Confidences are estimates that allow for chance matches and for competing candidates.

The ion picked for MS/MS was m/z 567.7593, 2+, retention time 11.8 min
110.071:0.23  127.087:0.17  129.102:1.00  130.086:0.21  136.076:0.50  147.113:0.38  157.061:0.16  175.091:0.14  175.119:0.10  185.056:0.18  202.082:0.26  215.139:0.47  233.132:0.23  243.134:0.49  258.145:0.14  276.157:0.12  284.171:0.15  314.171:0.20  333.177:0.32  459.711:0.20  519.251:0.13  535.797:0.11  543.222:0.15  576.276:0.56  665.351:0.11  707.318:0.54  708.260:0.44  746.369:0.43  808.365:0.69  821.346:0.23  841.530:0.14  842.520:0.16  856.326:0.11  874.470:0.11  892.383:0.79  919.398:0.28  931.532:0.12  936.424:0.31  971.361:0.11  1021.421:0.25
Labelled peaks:
175.12  y1
708.26  y5
821.35  y6
892.38  y7
1021.42  y8
243.13  b2
314.17  b3
215.14  a2
Putative peptide: IEALC(+57.02)DEER
P(correct): 99%
Modified residues: carbamidomethylation on C5 | Mass error: +1.5 ppm | Explained intensity: 26% | Bonds covered: 5 of 8 | Protein's organism: Homo sapiens | Order not fixed by the main ion series: C5-E8

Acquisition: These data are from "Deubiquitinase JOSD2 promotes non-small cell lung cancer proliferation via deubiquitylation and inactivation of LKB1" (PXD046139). Source species: Homo sapiens. Experimental condition: material: cell lysate affinity pull-down. The proteins underwent trypsin digestion. Recorded with HCD fragmentation (instrument: Q Exactive Plus).